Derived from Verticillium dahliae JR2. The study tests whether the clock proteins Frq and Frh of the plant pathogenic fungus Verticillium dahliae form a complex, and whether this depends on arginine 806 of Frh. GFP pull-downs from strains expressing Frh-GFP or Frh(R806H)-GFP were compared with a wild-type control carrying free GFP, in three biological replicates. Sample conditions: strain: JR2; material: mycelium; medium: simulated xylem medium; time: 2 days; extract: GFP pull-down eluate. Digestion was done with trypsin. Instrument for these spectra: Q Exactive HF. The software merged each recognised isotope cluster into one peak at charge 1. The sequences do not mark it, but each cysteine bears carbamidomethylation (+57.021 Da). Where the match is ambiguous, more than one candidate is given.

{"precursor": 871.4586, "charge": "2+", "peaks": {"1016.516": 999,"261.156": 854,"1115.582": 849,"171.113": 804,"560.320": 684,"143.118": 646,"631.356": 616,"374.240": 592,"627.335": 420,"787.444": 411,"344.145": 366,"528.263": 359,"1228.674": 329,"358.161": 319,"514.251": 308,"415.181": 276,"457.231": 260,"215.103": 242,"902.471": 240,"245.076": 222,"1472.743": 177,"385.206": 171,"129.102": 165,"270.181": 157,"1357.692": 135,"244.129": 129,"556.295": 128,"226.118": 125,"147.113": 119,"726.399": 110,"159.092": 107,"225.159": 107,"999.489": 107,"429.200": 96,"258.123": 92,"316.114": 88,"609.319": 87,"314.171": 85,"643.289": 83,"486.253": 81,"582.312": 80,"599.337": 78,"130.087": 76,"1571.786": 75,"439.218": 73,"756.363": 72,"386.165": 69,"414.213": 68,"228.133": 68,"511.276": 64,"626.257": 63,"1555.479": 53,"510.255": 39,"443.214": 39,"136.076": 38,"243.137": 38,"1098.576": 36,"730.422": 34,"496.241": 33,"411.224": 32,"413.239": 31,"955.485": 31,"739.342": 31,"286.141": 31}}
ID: AVVDELVNDGVAWINK, confident, 99%
Modified residues: none | Elemental formula: C78H124N20O25 | Monoisotopic mass: 1740.9046 Da | Error: -1.1 ppm | Share of listed intensity explained: 85% | Bond coverage: 14 of 15 | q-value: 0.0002 | Source protein: Uncharacterized protein (BJF96_g3404, A0A2J8FMB7) | Residues: 349-364 | Taxon: Verticillium dahliae | Measured neutral mass: 1740.903 Da | Residues the ladder does not order: A1-V2
Assigned peaks: 129.102 y1-H2O | 130.087 y1-NH3 | 143.118 a2 | 147.113 y1 | 159.092 imm. W | 171.113 b2 | 215.103 internal-VD | 228.133 internal-IN | 244.129 y2-NH3 | 245.076 internal-DE | 258.123 internal-AW | 261.156 y2 | 270.181 b3 | 314.171 internal-VVD | 344.145 internal-VDE | 358.161 internal-DEL | 374.240 y3 | 385.206 b4 | 386.165 internal-VNDG | 414.213 internal-WIN | 443.214 internal-VVDE | 457.231 internal-VDEL | 486.253 a5 | 496.241 b5-H2O | 514.251 b5 | 560.320 y4 | 599.337 a6 | 609.319 b6-H2O | 627.335 b6 | 631.356 y5 | 726.399 b7 | 730.422 y6 | 787.444 y7 | 902.471 y8 | 955.485 b9 | 999.489 y9-NH3 | 1016.516 y9 | 1115.582 y10 | 1228.674 y11 | 1357.692 y12 | 1472.743 y13 | 1571.786 y14